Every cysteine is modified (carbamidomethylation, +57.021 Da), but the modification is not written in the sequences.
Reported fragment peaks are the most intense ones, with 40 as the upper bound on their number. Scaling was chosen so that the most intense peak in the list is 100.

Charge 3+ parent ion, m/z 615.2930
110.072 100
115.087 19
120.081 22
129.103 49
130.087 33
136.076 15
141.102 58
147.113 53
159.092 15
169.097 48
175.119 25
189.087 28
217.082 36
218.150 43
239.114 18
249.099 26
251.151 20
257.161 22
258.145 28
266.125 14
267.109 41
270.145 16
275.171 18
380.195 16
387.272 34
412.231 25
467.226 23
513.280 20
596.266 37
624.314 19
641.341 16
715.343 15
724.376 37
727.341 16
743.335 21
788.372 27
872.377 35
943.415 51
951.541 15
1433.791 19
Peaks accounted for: 147.113 y(1) +K | 275.171 y(2) +Q | 412.231 y(3) +H | 513.280 y(4) +T | 641.341 y(5) +Q | 788.372 y(6) +M(+15.99) | 217.082 b(2) +SE | 467.226 b(4) +LH | 596.266 b(5) +E | 743.335 b(6) +F | 872.377 b(7) +E | 943.415 b(8) +A | 129.103 y(1)-H2O | 130.087 y(1)-NH3 | 257.161 y(2)-H2O | 258.145 y(2)-NH3 | 624.314 y(5)-NH3 | 724.376 y(6)-CH4SO | 189.087 a(2) | 715.343 a(6) | 239.114 internal TH | 249.099 internal HE-H2O | 251.151 internal LH | 266.125 internal HQ | 267.109 internal HE | 380.195 internal ELH | 110.072 H immonium | 120.081 F immonium
Peptide: SELHEFEALM(+15.99)QTHQK (0.99)
Mods: oxidation on M10
Chemical formula: C79H122N22O27S
Calculated monoisotopic mass: 1842.8570 Da
Precursor error: +0.1 ppm
Share of listed intensity explained: 72%
Bond coverage: 12 of 14
Precursor neutral mass: 1842.857 Da

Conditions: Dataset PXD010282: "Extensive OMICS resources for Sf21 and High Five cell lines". Species in the dataset: Spodoptera frugiperda and Trichoplusia ni. Sample details: strain: Sf21; material: cells; extract: tryptic peptides, high pH reversed-phase prefractionated; method: MaxQuant Andromeda peak list, HCD FTMS. The digestion used trypsin. Multiply charged fragments may be listed at their singly charged m/z, since the data were charge-deconvoluted.